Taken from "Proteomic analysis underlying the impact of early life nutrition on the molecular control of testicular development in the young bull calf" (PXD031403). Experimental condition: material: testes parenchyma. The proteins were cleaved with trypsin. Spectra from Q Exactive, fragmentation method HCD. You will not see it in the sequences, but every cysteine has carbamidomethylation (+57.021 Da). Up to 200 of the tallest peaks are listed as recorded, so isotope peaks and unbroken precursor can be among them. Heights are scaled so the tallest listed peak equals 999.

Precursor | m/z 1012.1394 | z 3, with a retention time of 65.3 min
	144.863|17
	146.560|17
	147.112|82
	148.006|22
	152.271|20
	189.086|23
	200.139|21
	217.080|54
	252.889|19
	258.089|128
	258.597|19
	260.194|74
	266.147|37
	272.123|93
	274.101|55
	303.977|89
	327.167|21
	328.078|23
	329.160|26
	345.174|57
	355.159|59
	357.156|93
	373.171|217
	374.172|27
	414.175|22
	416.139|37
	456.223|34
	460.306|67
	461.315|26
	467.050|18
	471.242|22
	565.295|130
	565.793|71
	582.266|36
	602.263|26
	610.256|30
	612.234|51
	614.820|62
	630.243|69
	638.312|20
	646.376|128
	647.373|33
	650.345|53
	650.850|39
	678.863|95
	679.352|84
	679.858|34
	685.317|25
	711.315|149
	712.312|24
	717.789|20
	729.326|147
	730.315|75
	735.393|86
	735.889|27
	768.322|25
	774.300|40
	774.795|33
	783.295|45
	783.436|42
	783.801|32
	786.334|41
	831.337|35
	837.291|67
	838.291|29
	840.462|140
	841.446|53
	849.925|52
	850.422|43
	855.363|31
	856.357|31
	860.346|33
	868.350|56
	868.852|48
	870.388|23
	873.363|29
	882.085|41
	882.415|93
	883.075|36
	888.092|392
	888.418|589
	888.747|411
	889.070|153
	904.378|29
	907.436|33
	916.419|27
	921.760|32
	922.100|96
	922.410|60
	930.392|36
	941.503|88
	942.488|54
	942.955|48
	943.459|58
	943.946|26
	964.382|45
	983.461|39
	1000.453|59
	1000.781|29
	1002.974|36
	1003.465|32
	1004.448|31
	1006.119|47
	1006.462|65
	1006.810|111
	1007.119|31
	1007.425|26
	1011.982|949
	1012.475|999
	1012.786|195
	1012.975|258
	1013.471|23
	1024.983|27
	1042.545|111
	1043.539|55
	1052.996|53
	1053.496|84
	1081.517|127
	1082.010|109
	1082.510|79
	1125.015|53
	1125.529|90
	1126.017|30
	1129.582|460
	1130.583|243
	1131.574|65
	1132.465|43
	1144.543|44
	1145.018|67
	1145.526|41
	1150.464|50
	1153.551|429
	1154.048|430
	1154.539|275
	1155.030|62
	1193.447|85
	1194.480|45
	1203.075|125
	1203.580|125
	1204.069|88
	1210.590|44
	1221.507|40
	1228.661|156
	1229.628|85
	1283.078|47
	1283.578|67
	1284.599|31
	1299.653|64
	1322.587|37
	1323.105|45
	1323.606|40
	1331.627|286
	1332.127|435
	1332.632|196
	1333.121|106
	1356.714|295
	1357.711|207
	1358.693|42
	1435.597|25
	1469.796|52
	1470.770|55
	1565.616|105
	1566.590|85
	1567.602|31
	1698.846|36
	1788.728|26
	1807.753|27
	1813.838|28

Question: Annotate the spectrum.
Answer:
y1: 147.112
y2: 260.194
y4: 460.306
y6: 646.376
y7: 783.436
y8: 840.462
y9: 941.503
y10: 1042.545
y11: 1129.582
y11^2: 565.295
y12: 1228.661
y12^2: 614.820
y13^2: 650.345
y14: 1356.714
y14^2: 678.863
y15: 1469.796
y15^2: 735.393
y17: 1698.846
y17^2: 849.925
y18^2: 907.436
y19^2: 942.955
y21^2: 1052.996
y22^2: 1081.517
y23^2: 1125.015
y24^2: 1153.551
y25^2: 1203.075
y26^2: 1283.078
y27^2: 1331.627
y28^3: 921.760
b3: 272.123
b4: 373.171
b6: 630.243
b7: 729.326
b8: 786.334
b9: 873.363
b10: 930.392
b12: 1150.464
b13: 1221.507
b16: 1565.616
y24-H2O^2: 1144.543
y24-NH3^2: 1145.018
y27-NH3^2: 1323.105
b4-H2O: 355.159
b6-H2O: 612.234
b7-H2O: 711.315
b8-H2O: 768.322
b9-H2O: 855.363
b12-H2O: 1132.465
b19-H2O: 1788.728
b28-H2O^2: 1322.587
a4: 345.174
p-H2O^3: 1006.119
int(ST): 189.086
int(DT): 217.080
int(PC): 258.089
int(GDT): 274.101
int(PCV): 357.156
int(PCVG): 414.175
int(ADND): 416.139
b4 M+1: 374.172
y11^2 M+1: 565.793
y6 M+1: 647.373
y13^2 M+1: 650.850
b7-H2O M+1: 712.312
y15^2 M+1: 735.889
y17^2 M+1: 850.422
y28^3 M+1: 922.100
y19^2 M+1: 943.459
p-H2O^3 M+1: 1006.462
y21^2 M+1: 1053.496
y22^2 M+1: 1082.010
y22^2 M+2: 1082.510
y11 M+1: 1130.583
y24-NH3^2 M+1: 1145.526
y24^2 M+1: 1154.048
y24^2 M+2: 1154.539
y25^2 M+1: 1203.580
y26^2 M+1: 1283.578
y27-NH3^2 M+1: 1323.606
y27^2 M+1: 1332.127
y27^2 M+2: 1332.632
y14 M+1: 1357.711

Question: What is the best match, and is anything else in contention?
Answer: VGDTPCVGSGGYADNDIGAVSTTGHGESILK
Chance of being right: 0.99